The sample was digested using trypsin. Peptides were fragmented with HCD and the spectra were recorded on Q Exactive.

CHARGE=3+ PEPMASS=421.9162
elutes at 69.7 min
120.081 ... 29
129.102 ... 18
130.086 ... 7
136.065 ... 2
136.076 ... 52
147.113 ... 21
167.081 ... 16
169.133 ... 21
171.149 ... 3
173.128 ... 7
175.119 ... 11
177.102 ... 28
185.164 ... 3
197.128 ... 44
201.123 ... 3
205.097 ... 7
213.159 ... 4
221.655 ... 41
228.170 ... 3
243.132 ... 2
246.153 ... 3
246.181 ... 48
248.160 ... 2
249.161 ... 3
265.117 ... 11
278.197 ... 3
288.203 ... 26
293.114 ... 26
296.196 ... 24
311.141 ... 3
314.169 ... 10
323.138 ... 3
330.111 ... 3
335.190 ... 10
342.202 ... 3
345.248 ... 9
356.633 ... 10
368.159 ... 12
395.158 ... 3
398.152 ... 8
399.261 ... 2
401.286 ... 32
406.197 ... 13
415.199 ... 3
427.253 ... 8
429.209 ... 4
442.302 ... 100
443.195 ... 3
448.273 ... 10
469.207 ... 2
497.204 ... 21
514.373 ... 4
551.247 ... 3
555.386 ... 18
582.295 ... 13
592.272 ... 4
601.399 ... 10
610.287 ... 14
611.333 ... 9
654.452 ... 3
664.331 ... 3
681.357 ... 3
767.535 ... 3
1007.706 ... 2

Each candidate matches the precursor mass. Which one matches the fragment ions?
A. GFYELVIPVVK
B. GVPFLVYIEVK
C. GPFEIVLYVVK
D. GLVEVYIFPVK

Select A (GFYELVIPVVK). The b and y ion matches total 14 for A, 2 for B, 4 for C and 2 for D.

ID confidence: 0.99
Peak annotations:
y1 147.113
y2 246.181
y3 345.248
y3++ 173.128
y4 442.302
y4++ 221.655
y5 555.386
y5++ 278.197
y6 654.452
y7 767.535
b2 205.097
b3 368.159
b4 497.204
b5 610.287
y1-H2O 129.102
y1-NH3 130.086
y2-H2O 228.170
b5-H2O 592.272
a2 177.102
a4 469.207
a5 582.295
internal PV-CO 169.133
internal LV-CO 185.164
internal PV 197.128
internal LV 213.159
internal EL 243.132
internal YE-CO 265.117
internal YE 293.114
internal PVV 296.196
internal FY 311.141
internal ELV 342.202
internal YEL 406.197
imm(F) 120.081
imm(Y) 136.076